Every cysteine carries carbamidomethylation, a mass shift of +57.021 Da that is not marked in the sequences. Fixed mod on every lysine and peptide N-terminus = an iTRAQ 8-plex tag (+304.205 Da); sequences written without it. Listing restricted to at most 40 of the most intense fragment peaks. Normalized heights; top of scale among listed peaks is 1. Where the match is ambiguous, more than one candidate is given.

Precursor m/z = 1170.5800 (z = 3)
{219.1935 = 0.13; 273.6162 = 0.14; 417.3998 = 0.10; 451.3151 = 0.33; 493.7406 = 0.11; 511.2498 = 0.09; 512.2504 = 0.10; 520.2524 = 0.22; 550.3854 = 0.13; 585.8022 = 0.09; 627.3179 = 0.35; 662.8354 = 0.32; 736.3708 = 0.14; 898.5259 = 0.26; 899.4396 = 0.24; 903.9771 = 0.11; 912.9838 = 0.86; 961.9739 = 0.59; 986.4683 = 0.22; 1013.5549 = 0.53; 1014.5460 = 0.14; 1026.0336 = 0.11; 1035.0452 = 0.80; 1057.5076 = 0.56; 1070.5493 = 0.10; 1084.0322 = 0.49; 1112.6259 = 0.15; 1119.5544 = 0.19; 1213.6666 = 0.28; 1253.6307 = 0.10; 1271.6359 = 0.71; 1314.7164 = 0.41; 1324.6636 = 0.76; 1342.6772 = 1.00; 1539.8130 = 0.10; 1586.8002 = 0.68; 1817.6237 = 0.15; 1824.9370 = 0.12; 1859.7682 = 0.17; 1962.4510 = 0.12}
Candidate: not identified
Neutral mass: 3508.718 Da

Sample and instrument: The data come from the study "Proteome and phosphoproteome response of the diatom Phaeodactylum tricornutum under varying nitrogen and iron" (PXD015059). Sampled organism(s): Phaeodactylum tricornutum. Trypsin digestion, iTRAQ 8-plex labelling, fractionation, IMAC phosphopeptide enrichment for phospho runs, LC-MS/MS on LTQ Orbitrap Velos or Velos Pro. The sample: material: cells; fraction: fraction 1. Which instrument? LTQ Orbitrap Velos.